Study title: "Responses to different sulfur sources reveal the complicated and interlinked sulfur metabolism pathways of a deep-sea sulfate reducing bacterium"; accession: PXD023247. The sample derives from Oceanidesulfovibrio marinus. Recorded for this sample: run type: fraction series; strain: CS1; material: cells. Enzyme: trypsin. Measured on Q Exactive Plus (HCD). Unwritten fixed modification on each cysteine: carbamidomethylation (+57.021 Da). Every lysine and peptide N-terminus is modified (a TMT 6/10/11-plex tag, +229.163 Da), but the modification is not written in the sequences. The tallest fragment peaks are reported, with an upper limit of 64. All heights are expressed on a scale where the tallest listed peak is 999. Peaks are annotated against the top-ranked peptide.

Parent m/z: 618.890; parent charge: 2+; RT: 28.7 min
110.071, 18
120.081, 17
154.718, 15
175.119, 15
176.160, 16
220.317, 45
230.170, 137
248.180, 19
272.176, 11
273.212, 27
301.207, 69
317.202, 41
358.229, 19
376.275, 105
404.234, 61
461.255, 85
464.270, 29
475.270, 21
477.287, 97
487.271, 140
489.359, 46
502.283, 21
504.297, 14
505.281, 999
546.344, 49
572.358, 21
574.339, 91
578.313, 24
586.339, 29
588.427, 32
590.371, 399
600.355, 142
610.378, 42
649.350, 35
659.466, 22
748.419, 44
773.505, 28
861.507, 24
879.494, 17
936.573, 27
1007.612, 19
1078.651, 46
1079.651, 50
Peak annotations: 230.170 is intact tag, 273.212 is a1, 301.207 is b1, 376.275 is y1, 464.270 is b2, 489.359 is y2, 578.313 is b3, 588.427 is y3, 610.378 is precursor-NH3++, 649.350 is b4, 659.466 is y4, 748.419 is b5, 773.505 is y5, 861.507 is b6, 936.573 is y6
Ranking:
1. AYNAVIK, secure, 99%
Modified residues: only the fixed ones
Elemental formula: C52[13C]8H99N11[15N]2O14
Calculated monoisotopic mass: 1235.7644 Da
Bond coverage: 6 of 6
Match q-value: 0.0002
Protein's organism: Oceanidesulfovibrio marinus
Measured neutral mass: 1235.765 Da